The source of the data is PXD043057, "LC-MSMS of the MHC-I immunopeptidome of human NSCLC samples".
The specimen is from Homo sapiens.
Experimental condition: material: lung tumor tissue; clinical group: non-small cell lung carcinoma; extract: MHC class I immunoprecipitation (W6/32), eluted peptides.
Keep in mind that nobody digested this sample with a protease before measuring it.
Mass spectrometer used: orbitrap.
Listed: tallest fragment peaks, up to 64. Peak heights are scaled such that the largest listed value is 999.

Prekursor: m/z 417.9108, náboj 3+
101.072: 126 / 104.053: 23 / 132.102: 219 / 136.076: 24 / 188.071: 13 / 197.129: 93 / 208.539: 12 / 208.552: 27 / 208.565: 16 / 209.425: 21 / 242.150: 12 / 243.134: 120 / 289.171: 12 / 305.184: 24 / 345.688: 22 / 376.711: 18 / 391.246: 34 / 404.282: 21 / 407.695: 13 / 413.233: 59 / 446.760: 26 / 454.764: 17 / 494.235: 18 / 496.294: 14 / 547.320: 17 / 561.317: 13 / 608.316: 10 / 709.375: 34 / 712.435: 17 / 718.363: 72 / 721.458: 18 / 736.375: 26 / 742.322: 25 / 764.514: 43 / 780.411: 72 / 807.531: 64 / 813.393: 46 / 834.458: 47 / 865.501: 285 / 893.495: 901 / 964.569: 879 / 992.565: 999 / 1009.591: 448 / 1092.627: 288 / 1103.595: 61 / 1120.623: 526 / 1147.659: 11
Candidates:
#1 SPRPDRALVQL: very high, 99%
Elemental formula: C54H94N18O16
Theoretical neutral mass: 1250.7095 Da
Precursor mass error: +0.8 ppm
Intensity explained: 77%
Bonds covered: 5 of 10
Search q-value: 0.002
From protein: Protein mono-ADP-ribosyltransferase PARP10 (PARP10, Q53GL7)
Protein's organism: Homo sapiens
Precursor neutral mass: 1250.711 Da
Order taken from the database: S1-R6
Annotation: imm Q at 101.072 | y1 at 132.102 | y2-H2O at 242.150 | y2-NH3 at 243.134 | b6 at 709.375 | b7 at 780.411 | a8 at 865.501 | b8 at 893.495 | a9 at 964.569 | b9 at 992.565 | a10 at 1092.627 | b10-NH3 at 1103.595 | b10 at 1120.623 | y10-NH3 at 1147.659